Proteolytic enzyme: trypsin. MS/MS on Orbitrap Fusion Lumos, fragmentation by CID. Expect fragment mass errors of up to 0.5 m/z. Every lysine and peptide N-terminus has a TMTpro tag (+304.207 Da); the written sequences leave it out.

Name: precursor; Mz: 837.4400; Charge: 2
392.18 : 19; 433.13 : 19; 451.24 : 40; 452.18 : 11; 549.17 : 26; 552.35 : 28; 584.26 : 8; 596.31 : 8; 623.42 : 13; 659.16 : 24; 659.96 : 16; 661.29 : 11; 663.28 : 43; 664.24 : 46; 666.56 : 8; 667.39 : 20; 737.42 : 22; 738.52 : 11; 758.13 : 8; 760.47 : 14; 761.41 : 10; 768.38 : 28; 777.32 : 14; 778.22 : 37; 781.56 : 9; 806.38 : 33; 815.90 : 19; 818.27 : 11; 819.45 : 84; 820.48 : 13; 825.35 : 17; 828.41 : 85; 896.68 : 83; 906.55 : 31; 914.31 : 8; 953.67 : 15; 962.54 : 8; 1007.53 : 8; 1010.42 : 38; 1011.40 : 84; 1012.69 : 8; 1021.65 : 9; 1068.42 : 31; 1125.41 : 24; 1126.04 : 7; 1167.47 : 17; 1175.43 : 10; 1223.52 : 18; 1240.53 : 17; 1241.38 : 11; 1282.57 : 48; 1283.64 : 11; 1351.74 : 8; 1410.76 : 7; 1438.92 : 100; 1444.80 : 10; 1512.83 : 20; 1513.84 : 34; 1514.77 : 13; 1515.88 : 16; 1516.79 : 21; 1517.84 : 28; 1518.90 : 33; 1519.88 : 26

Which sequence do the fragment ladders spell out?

The precursor, m/z 837.4400 with charge state 2+, has neutral mass 1672.865 Da.

y ladder (C-terminus first), start = water + proton (19.018):
y1 451.24: +432.22 = K(+304.21)
y3 667.39: +216.15 = tentatively C + L/I, or D + T, or E + S, order unknown
y4 768.38: +100.99 = T
y6 1010.42: +242.04 = tentatively E + L/I, or N + Q, order unknown
y7 1125.41: +114.99 = D
y8 1240.53: +115.12 = D
From the last y ion to the intact peptide (MH+): 433.34 = E with the terminal +304.21

Starting from a proton (1.007), the b series reads from the N-terminus:
b2 549.17: +548.16 = tentatively D + E, or F + P, or L/I + M, or M(+15.99) + P, after taking off the terminal +304.21, order unknown
b3 664.24: +115.07 = D
b4 777.32: +113.08 = L/I
b6 1007.53: +230.21 = tentatively D + D, or E + T, or M + V, order unknown
b8 1223.52: +215.99 = tentatively C + L/I, or D + T, or E + S, order unknown
Spacing between the final b ion and MH+ minus water: 432.34 = K(+304.21)

Between the cleavages of b 777.32 and y 768.38, by the precursor mass: 129.18 = E

Combined: EDDLET<gap 215.99>K. These steps give only the mass of each gap. L is written for L/I.

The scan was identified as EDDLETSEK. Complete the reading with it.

Gap 215.99 -> SE (216.075)
Total: 1672.865 Da calculated, 1672.865 Da from the precursor.

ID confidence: 99%
Ions assigned:
* 828.41 = precursor-H2O²⁺
* 664.24 = b_3
* 451.24 = y_1
* 1010.42 = y_6
* 768.38 = y_4
* 549.17 = b_2
* 1125.41 = y_7
* 667.39 = y_3
* 1223.52 = b_8
* 1240.53 = y_8
* 777.32 = b_4
* 1241.38 = y_8 13C
* 452.18 = y_1 13C
* 1007.53 = b_6